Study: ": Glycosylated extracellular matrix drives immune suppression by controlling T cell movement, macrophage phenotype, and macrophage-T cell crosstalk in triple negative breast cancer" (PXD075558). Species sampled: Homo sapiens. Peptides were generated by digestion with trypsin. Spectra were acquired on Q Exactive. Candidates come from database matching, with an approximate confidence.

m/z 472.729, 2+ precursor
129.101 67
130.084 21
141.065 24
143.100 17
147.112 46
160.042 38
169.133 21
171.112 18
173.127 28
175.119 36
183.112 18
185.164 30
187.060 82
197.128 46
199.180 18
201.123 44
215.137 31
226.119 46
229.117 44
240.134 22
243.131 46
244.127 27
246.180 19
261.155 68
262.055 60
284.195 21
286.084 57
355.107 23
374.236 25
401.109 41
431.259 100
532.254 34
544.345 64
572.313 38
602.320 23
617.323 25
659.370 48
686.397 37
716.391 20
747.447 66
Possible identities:
1. C[Pyro-carbamidomethyl]AADLGLNK, probability 0.70
Annotated peaks:
y1 147.112
y2 261.155
y3 374.236
y4 431.259
y5 544.345
y6 659.370
b3 286.084
b4 401.109
y1-H2O 129.101
y1-NH3 130.084
y2-NH3 244.127
int(LGL) 284.195